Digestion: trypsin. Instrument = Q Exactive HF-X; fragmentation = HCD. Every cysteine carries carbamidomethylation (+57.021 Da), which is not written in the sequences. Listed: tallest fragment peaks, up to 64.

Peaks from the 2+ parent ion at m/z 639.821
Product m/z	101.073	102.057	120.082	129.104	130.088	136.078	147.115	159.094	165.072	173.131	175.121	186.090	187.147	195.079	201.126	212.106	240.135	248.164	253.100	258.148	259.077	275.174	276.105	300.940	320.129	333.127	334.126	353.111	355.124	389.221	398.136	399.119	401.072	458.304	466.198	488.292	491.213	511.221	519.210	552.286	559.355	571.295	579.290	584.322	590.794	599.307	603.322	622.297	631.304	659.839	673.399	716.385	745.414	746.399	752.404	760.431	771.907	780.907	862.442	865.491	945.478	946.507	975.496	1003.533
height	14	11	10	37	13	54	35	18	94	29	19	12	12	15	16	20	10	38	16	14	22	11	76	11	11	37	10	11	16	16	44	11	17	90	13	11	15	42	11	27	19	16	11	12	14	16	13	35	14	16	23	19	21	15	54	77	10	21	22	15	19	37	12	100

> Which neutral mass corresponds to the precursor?
From (m/z − 1.00728) × 2 we get 1277.627 Da.

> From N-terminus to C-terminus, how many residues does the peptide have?
11 amino acid residues.

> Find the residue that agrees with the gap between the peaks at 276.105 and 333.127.
Observed 57.022, residue mass 57.021, matched to glycine (G).

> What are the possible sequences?
M[Oxidation]QGWSNTPLTK (99%)

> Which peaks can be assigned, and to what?
* 147.115 = y1
* 248.164 = y2
* 458.304 = y4
* 559.355 = y5
* 673.399 = y6
* 760.431 = y7
* 946.507 = y8
* 1003.533 = y9
* 276.105 = b2
* 333.127 = b3
* 519.210 = b4
* 129.104 = y1-H2O
* 130.088 = y1-NH3
* 212.106 = b2-CH4SO
* 259.077 = b2-NH3
* 491.213 = a4
* 631.304 = prec-NH3²⁺
* 101.073 = Imm-Q
* 159.094 = Imm-W